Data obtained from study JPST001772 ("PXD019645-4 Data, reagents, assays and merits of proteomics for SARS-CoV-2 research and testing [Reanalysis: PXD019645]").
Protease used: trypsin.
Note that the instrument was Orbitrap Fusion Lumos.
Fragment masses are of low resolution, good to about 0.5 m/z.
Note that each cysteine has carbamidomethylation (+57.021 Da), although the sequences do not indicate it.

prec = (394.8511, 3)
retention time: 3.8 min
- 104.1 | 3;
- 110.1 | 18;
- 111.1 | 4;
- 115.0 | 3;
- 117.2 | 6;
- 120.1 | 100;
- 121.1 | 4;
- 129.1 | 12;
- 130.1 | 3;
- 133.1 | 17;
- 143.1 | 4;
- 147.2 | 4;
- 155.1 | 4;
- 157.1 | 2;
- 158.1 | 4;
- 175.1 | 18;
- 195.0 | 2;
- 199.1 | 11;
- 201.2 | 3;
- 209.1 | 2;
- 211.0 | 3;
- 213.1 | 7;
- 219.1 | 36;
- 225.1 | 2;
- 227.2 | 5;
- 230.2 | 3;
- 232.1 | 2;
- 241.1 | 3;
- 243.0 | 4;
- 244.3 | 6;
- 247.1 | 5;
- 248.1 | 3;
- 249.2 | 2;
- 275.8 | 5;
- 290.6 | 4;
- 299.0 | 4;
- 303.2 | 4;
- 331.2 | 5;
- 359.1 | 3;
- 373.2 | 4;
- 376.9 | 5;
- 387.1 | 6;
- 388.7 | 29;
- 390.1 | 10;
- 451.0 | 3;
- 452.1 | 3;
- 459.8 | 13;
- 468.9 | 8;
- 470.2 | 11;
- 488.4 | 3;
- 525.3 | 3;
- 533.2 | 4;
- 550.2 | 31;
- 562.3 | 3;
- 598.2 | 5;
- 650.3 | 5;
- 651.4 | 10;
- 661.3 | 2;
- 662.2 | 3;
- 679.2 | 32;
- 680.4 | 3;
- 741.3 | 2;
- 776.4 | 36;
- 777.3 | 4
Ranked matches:
- FVCPECSKR [very high]
Chemical formula: C49H79N15O15S2; Theoretical neutral mass: 1181.5321 Da; Bonds covered: 6 of 8; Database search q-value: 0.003; Measured neutral mass: 1181.531 Da; Order taken from the database: F1-V2, C6-S7
Peak labels: F immonium at 120.1; y1-H2O+ at 157.1; y1+ at 175.1; a2+ at 219.1; b2+ at 247.1; y4++ at 275.8; y2+ at 303.2; y3-NH3+ at 373.2; y6++ at 388.7; y3+ or b3-NH3+ at 390.1; y7-H2O++ at 459.8; y7++ at 468.9; y4+ at 550.2; y5+ at 679.2; y5+ iso1 at 680.4; y6+ at 776.4; y6+ iso1 at 777.3